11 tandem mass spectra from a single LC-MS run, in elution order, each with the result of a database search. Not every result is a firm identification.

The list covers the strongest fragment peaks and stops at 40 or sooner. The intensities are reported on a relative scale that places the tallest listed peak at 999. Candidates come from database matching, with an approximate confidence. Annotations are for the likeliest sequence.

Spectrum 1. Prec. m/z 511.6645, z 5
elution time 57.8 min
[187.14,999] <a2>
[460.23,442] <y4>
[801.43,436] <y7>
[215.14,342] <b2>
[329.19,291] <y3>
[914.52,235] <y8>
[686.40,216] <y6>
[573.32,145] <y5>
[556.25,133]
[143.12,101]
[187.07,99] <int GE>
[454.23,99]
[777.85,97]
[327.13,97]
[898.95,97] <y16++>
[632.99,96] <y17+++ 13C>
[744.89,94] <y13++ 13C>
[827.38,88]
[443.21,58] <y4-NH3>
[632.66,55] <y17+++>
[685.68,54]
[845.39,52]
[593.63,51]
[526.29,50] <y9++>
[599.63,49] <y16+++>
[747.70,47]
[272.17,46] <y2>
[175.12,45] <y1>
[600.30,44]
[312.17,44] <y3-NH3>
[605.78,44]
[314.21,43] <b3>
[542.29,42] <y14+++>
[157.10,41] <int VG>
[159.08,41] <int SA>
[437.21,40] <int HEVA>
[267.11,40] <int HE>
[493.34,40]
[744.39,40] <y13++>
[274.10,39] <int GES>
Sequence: TLVGESAVGDHHEVAHIDLIMGPR picked at isotope +1 [0.99]
Protein: 5,6,7,8-tetrahydromethanopterin hydro-lyase (THSYN_31765, A0A2K8UIW8)
Position in protein: 7-30

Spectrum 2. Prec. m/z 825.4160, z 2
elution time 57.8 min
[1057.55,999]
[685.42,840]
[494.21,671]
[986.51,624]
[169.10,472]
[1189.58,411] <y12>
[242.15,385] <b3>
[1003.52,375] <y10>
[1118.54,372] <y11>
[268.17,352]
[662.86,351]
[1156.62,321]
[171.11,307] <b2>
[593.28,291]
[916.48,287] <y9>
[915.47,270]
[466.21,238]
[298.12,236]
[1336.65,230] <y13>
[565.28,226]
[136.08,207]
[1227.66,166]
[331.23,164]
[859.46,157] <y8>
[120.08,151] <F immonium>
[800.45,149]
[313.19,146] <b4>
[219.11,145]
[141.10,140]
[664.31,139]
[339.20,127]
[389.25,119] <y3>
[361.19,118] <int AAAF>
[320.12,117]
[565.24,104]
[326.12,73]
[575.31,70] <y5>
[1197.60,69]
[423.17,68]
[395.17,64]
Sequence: VAAAFADSGGNLGETLR picked at isotope +1 [0.90]
Protein: PA14 domain-containing protein (THSYN_14705, A0A2K8U933)
Position in protein: 1520-1536

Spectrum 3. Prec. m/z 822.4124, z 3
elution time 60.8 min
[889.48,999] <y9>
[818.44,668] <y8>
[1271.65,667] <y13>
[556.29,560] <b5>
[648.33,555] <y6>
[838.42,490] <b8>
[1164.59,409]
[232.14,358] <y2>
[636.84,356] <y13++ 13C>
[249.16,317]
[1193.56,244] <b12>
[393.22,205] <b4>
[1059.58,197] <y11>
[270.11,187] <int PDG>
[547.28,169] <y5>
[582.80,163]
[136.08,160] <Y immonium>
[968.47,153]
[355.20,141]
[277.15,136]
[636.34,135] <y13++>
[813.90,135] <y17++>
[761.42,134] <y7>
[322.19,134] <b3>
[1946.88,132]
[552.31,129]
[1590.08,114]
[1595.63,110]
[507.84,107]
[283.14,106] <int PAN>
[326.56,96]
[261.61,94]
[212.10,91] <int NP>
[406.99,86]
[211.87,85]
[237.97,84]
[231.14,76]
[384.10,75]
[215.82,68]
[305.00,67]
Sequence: IAHAYPANPNGSPDGIAGLTSLDGR picked at isotope +1 [0.99]
Protein: Phosphoribosylformylglycinamidine synthase (purL, A0A2K8UFS0)
Position in protein: 1234-1258

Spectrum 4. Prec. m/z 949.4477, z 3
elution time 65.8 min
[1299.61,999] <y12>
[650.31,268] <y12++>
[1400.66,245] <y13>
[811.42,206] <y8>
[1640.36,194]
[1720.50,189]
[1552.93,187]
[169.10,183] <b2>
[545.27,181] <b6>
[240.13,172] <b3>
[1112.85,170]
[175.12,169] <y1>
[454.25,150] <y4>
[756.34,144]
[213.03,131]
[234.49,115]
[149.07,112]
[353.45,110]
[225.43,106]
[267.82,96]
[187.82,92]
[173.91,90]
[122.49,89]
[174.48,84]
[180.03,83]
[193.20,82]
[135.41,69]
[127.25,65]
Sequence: APAFSAIDTDGNGQVTPDEFAASQAAHR picked at isotope +2 [0.85]
Protein: EF-hand domain-containing protein (THSYN_18775, A0A2K8UCJ2)
Position in protein: 179-206

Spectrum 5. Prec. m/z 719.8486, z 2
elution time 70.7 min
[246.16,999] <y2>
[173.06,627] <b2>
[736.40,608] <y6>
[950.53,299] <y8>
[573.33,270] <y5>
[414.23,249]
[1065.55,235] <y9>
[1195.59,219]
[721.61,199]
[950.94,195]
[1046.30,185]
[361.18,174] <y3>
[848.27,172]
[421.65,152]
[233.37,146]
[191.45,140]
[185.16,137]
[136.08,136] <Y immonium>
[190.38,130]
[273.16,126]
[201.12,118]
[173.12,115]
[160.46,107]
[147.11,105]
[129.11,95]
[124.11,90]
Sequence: DGAEDTLYLVDAR picked at isotope +1 [0.99]
Protein: Tubulin like (THSYN_14865, A0A2K8U959)
Position in protein: 663-675

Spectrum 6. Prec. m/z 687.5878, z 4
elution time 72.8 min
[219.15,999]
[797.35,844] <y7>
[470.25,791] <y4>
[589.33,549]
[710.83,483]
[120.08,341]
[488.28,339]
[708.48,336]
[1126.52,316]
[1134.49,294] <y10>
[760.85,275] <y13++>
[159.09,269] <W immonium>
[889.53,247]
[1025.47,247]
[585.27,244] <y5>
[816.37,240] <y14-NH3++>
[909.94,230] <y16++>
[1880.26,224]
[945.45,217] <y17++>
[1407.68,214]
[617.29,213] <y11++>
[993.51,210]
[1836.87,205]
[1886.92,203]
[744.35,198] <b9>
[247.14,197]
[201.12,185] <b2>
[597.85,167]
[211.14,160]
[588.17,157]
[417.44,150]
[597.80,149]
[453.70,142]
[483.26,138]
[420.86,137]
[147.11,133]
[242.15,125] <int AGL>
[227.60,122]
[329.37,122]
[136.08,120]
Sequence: LSAGDTAAGLAGLQTWVEAHPDDHSAR picked at isotope +1 [0.90]
Protein: Uncharacterized protein (THSYN_08175, A0A2K8U5Q7)
Position in protein: 756-782

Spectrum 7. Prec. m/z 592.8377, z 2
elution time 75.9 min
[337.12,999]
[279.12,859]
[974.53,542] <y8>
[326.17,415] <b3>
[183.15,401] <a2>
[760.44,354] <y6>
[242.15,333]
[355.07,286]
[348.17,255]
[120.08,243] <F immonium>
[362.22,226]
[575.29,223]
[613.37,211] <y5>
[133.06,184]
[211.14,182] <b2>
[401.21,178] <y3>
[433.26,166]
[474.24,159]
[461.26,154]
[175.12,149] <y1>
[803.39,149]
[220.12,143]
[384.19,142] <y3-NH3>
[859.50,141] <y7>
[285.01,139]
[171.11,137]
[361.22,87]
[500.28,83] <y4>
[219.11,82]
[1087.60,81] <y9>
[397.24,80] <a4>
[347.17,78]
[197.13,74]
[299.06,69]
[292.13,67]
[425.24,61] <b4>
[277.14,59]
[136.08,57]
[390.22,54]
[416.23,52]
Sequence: PLDVFLVPER [0.99]
Protein: Alpha-2-macroglobulin (THSYN_11970, A0A2K8U7S7)
Position in protein: 646-655

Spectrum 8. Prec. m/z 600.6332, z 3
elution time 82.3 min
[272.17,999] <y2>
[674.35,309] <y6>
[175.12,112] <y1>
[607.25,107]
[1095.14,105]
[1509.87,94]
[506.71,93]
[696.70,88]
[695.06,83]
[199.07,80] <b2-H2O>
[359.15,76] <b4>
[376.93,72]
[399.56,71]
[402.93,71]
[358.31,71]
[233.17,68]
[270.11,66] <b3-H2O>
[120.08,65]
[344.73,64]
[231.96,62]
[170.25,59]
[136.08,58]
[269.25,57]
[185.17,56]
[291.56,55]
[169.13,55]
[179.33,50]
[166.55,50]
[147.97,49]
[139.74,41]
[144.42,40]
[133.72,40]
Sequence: DTAAADDPVAVVLSSDPR picked at isotope +1 [0.60]

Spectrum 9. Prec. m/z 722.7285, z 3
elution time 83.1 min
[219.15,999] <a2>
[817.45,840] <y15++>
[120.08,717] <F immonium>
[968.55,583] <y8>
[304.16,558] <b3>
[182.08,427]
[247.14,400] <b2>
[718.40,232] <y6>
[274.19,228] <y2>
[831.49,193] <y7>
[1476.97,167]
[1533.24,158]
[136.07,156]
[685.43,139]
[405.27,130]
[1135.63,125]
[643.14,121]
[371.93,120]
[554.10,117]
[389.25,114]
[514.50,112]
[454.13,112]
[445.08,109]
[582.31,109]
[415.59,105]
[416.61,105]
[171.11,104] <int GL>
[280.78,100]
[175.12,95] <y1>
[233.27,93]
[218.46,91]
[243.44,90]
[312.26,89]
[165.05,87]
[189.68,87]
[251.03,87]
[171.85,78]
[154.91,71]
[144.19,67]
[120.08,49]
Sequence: FVGLDPTGPEALHLTTLEVR picked at isotope +1 [0.90]
Protein: Uncharacterized protein (THSYN_01115, A0A2K8U285)
Position in protein: 296-315

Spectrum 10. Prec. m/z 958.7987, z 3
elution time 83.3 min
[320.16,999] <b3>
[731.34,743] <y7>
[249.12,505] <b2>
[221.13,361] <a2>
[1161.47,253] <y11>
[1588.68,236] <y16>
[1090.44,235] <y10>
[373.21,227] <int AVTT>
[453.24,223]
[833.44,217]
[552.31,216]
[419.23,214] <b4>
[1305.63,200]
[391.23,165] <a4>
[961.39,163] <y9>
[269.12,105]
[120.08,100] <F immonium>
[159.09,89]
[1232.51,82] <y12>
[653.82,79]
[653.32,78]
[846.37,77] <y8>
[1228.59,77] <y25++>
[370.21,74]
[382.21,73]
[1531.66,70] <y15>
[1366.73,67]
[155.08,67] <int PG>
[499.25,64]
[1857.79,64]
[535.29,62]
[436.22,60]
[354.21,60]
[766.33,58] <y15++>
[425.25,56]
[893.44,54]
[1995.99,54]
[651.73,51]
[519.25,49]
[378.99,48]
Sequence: TFAVPGN[Deamidated]LAVTTLGPTTAAEDDPNNSSGR [0.80]; TFAVPGNLAVTTLGPTTAAEDDPNNSSGR picked at isotope +1 [0.10]
The extra dalton could be deamidation or an isotope peak.
Protein: Pyruvate-binding protein (THSYN_30795, A0A2K8UI93)
Position in protein: 227-255

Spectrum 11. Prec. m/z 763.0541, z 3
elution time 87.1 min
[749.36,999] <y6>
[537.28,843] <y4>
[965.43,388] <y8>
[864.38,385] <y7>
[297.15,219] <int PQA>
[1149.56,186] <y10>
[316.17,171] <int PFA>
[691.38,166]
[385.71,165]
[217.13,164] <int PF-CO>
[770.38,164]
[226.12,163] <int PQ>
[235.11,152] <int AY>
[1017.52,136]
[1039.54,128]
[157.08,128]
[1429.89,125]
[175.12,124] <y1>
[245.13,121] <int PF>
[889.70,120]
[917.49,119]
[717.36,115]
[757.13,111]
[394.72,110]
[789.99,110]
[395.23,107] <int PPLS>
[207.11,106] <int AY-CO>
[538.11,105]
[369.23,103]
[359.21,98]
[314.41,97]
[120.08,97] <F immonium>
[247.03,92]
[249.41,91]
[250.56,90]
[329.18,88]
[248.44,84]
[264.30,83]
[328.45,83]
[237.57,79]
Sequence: TTPQAPPLSPFALTDPDAYQR picked at isotope +1 [0.90]
Protein: Taurine catabolism dioxygenase TauD (THSYN_10395, A0A2K8U6T9)
Position in protein: 2-22

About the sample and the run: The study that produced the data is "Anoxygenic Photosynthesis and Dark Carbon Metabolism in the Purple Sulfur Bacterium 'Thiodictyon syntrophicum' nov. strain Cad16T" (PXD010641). Biological source: Candidatus Thiodictyon syntrophicum str. Cad16. Sample conditions: strain: Cad16T; genome: GCA_002813775.1; material: cells from in situ dialysis bag culture; medium: autotrophic Pfennig's medium II; setting: Lake Cadagno chemocline, in situ. Digestion enzyme: trypsin. Fragmentation: HCD; instrument: Q Exactive.